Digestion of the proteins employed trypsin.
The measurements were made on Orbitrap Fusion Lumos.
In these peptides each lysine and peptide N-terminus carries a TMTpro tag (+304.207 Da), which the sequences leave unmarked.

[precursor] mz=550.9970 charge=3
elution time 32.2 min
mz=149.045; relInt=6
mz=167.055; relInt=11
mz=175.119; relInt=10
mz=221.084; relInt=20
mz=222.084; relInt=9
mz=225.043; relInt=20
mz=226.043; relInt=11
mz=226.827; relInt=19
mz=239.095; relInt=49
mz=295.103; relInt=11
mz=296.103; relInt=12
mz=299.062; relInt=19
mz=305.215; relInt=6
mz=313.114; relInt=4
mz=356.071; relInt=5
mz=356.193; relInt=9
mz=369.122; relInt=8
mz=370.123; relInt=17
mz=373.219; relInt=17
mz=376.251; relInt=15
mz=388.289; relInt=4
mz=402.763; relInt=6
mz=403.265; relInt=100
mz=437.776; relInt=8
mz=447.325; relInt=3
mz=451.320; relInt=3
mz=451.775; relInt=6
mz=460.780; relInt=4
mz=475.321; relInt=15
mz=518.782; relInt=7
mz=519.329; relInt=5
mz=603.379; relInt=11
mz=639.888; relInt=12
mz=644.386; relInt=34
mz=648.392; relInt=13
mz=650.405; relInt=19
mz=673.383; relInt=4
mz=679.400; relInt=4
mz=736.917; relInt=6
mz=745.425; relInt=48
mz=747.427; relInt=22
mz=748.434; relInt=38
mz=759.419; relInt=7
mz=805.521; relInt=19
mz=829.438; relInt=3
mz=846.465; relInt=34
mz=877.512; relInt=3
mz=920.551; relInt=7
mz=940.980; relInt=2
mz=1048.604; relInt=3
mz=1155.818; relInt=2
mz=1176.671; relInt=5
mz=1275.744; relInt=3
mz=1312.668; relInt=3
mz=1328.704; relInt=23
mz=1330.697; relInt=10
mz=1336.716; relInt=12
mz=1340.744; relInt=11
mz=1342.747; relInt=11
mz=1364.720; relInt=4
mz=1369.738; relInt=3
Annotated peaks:
y1 175.119
cleaved tag 305.215
y3-NH3 356.193
y3 373.219
b1 376.251
y4²⁺ 403.265
a2 447.325
y5-H2O²⁺ 451.775
y5²⁺ 460.780
b2 475.321
b3 603.379
b6²⁺ 639.888
y4 805.521
b5-NH3 829.438
b5 846.465
y5 920.551
y6 1048.604
y7 1176.671
y8 1275.744
Matches: {"AVQQN(deam)KPTR": "99%"}
Elemental formula: C59[13C]14H125N17[15N]4O21; Error: -1.1 ppm; Matched intensity: 35%; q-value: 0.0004; Neutral mass: 1649.969 Da; Stretches of unproven order: P7-T8